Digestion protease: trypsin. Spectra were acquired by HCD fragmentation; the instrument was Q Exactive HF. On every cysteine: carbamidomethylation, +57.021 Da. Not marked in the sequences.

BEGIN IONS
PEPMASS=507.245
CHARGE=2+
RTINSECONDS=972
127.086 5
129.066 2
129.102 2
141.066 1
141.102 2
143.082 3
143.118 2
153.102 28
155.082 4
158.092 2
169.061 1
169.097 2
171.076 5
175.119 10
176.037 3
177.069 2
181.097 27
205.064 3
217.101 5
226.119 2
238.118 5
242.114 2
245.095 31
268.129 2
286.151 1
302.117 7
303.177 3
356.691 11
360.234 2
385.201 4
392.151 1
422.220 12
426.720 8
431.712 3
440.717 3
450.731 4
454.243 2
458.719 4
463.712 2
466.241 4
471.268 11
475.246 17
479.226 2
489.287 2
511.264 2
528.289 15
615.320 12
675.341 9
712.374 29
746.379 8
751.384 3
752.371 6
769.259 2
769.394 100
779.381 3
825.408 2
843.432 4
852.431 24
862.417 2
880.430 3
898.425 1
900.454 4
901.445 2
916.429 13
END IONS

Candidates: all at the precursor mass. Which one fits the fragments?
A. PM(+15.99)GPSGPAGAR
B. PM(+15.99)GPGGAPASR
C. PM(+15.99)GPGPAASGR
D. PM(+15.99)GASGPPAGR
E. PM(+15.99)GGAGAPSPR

Answer: A
Matched b and y ions stand at 13 for A, 10 for B, 10 for C, 10 for D and 9 for E.

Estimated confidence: 98%
What each peak is: internal GP-CO 127.086, internal AG 129.066, internal PA-CO 141.102, internal GP 155.082, y1-NH3+ 158.092, internal PA 169.097, y1+ 175.119, internal M(+15.99)G-CO 177.069, b2-CH4SO+ 181.097, internal M(+15.99)G 205.064, a2+ 217.101, internal GPA 226.119, b3-CH4SO+ 238.118, internal GPS 242.114, b2+ 245.095, y3-NH3+ 286.151, b3+ 302.117, y3+ 303.177, y8++ 356.691, y9++ 385.201, y10-CH4SO++ 426.720, y5-NH3+ 454.243, y10++ 458.719, y5+ 471.268, p-CH4SO++ 475.246, b6-CH4SO+ 479.226, y6-NH3+ 511.264, y6+ 528.289, y7+ 615.320, y8+ 712.374, y9-H2O+ 751.384, y9-NH3+ 752.371, y9+ 769.394, y10-CH4SO+ 852.431, y10-H2O+ 898.425, y10+ 916.429